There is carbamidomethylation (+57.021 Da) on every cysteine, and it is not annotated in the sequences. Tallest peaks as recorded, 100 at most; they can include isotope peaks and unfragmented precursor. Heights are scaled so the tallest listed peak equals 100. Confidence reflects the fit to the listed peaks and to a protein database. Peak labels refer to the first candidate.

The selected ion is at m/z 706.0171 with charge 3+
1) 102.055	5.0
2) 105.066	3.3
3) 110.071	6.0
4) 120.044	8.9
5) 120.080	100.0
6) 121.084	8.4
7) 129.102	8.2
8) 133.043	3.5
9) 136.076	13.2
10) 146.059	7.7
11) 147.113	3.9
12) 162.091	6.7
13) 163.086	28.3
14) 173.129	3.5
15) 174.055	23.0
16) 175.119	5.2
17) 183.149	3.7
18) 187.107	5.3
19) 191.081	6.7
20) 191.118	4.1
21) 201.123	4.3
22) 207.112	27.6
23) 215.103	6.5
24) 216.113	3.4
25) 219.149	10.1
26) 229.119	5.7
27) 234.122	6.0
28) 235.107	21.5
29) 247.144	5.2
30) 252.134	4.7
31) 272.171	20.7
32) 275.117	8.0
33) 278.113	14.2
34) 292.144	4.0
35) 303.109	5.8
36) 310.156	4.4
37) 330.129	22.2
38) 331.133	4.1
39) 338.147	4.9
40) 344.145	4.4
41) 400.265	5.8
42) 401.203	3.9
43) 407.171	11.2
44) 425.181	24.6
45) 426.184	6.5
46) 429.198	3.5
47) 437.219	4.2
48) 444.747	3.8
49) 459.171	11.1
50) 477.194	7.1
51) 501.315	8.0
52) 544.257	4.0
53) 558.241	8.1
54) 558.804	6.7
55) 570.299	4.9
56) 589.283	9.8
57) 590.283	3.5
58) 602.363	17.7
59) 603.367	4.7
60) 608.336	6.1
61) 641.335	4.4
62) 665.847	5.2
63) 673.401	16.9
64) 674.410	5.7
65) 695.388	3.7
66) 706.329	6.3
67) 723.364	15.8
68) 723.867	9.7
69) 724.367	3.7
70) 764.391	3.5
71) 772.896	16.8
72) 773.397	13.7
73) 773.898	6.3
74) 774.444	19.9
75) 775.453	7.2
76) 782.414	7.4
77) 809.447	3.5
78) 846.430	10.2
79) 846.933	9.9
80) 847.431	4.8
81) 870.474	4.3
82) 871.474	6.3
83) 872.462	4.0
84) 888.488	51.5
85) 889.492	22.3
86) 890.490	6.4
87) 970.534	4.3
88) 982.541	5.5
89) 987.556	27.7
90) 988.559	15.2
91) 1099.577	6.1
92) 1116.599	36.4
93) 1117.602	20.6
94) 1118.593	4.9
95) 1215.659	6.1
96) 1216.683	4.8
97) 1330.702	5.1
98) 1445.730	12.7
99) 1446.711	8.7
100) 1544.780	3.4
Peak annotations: y(1) (175.12) | y(2) (272.17) | y(3) (400.27) | y(4) (501.32) | y(5) (602.36) | y(6) (673.40) | y(7) (774.44) | y(8) (888.49) | y(8)^2+ (444.75) | y(9) (987.56) | y(10) (1116.60) | y(10)^2+ (558.80) | y(11) (1215.66) | y(11)^2+ (608.34) | y(12) (1330.70) | y(12)^2+ (665.85) | y(13) (1445.73) | y(13)^2+ (723.36) | y(14) (1544.78) | y(14)^2+ (772.90) | y(15)^2+ (846.43) | b(2) (235.11) | b(3) (425.18) | y(8)-18 (870.47) | y(8)-17 (871.47) | y(9)-17 (970.53) | y(10)-17 (1099.58) | y(14)-17^2+ (764.39) | b(3)-18 (407.17) | a(2) (207.11) | internal VD-28 (187.11) | internal VE-28 (201.12) | internal VD (215.10) | internal FV-28 (219.15) | internal VE (229.12) | internal FV (247.14) | internal SW[Trp->Kynurenin] (278.11) | internal W[Trp->Kynurenin]F-28 (310.16) | internal VDD (330.13) | internal W[Trp->Kynurenin]F (338.15) | internal DVE (344.15) | internal VDDV (429.20) | internal W[Trp->Kynurenin]FV (437.22) | internal DDVE (459.17) | internal FVDD (477.19) | E immonium (102.06) | F immonium (120.08) | F immonium 13C (121.08) | internal VDD 13C (331.13) | b(3) 13C (426.18) | y(5) 13C (603.37) | y(6) 13C (674.41) | y(13)^2+ 13C (723.87) | y(13)^2+ 13C2 (724.37) | y(14)^2+ 13C (773.40) | y(14)^2+ 13C2 (773.90) | y(7) 13C (775.45) | y(15)^2+ 13C (846.93) | y(15)^2+ 13C2 (847.43) | y(8) 13C (889.49) | y(8) 13C2 (890.49) | y(9) 13C (988.56) | y(10) 13C (1117.60)
First choice: FSW[Trp->Kynurenin]FVDDVEVNTATTKPR (confidence 0.90)
Bonds covered: 16 of 17
Precursor neutral mass: 2115.029 Da
Residues whose order the peaks leave open: F1-S2

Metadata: Proteins were proteolysed with trypsin. Tandem mass spectra were obtained on Orbitrap Exploris 480.